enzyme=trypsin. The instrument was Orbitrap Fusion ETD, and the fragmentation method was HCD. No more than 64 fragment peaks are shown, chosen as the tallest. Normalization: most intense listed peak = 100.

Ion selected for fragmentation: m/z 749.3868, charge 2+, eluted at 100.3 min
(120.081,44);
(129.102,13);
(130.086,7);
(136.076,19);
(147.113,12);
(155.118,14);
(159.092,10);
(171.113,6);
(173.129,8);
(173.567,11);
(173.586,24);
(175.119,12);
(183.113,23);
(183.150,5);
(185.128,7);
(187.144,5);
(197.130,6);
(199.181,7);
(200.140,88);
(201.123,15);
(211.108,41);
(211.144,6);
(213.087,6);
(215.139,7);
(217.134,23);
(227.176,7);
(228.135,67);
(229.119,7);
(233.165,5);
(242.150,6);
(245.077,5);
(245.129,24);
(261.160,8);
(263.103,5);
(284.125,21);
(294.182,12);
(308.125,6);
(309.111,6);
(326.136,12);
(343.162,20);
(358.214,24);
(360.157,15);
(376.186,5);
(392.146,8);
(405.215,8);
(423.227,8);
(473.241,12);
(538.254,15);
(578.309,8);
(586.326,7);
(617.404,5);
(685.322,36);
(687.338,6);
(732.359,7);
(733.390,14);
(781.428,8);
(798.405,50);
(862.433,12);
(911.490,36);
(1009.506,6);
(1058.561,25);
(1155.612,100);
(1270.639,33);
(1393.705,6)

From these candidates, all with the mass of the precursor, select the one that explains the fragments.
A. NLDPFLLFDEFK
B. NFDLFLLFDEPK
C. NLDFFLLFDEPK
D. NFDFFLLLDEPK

Which one? A, NLDPFLLFDEFK.

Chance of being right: 99%
What each peak is: 120.08 immonium F, 129.10 y1-H2O, 130.09 y1-NH3, 147.11 y1, 199.18 internal LL-CO, 200.14 a2, 201.12 internal LD-CO, 211.11 b2-NH3, 213.09 internal DP, 217.13 internal PF-CO, 227.18 internal LL, 228.14 b2, 229.12 internal LD, 233.17 internal FL-CO, 245.08 internal DE, 245.13 internal PF, 261.16 internal FL, 263.10 internal FD, 294.18 y2, 326.14 b3-NH3, 343.16 b3, 358.21 internal PFL, 360.16 internal DPF, 376.19 internal LFD, 392.15 internal FDE, 405.22 y3-H2O, 423.23 y3, 473.24 internal LDPF, 538.25 y4, 578.31 y9^2+, 685.32 y5, 733.39 internal PFLLFD, 798.41 y6, 911.49 y7, 1058.56 y8, 1155.61 y9, 1270.64 y10